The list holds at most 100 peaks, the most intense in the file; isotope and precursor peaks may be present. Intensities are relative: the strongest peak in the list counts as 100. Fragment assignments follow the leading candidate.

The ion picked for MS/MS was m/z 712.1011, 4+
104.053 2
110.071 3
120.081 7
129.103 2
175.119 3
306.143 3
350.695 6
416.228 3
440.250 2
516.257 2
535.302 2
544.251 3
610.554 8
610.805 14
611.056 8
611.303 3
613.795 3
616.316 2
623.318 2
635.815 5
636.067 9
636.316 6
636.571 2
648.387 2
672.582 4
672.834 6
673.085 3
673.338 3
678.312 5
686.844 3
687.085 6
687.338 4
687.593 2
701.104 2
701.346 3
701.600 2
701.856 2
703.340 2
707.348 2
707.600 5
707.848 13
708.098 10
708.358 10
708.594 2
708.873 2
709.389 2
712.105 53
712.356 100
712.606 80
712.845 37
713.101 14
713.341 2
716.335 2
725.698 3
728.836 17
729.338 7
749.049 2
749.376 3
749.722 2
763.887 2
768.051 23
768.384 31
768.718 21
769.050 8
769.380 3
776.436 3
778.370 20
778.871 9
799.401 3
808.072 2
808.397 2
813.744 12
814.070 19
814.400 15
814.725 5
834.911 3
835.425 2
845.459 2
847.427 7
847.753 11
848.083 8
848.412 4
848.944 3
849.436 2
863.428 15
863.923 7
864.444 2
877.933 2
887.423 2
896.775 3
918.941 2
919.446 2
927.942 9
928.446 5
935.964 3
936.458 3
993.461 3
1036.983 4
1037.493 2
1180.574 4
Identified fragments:
* 104.053 = imm M
* 110.071 = imm H
* 120.081 = imm F
* 175.119 = y1
* 306.143 = b3
* 350.695 = y6++
* 416.228 = y4
* 516.257 = a5
* 544.251 = b5
* 616.316 = y11++
* 635.815 = y23++++
* 636.067 = y23++++ 13C
* 636.316 = y23++++ 13C2
* 636.571 = y23++++ 13C3
* 672.582 = y24++++
* 672.834 = y24++++ 13C
* 673.085 = y24++++ 13C2
* 673.338 = y24++++ 13C3
* 686.844 = y25++++
* 707.600 = prec-H2O++++
* 707.848 = prec-NH3++++
* 708.098 = prec-NH3++++ 13C
* 712.105 = prec++++
* 712.356 = prec++++ 13C
* 712.606 = prec++++ 13C2
* 749.049 = y20+++
* 768.051 = y21+++
* 768.384 = y21+++ 13C
* 768.718 = y21+++ 13C2
* 769.050 = y21+++ 13C3
* 813.744 = y22+++
* 834.911 = b16-NH3++
* 847.427 = y23+++
* 877.933 = b17-H2O++
* 887.423 = y16++
* 935.964 = y17++
* 936.458 = y17++ 13C
Possible peptides:
#1 TGFTHGAFRPENDALASLMEQRPGSR (99%)
Modified residues: none | Formula: C121H189N39O39S | Cleavages seen: 12 of 25 | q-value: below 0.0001 | Source protein: 3-dehydroquinate synthase (Amuc_0671, B2UPX3) | Protein's organism: Akkermansia muciniphila | Residues the ladder does not order: A7-R9, E11-L15, A16-E20, Q21-R22, P23-S25

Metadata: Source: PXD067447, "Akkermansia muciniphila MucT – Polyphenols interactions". The material is from Akkermansia muciniphila ATCC BAA-835. Sample details: strain: MucT (ATCC BAA-835); material: cells; medium: basal medium; treatment: vehicle control; time: 21 h. Enzyme used for proteolysis: trypsin. Instrument used: Orbitrap Exploris 480. Fragmentation used: HCD.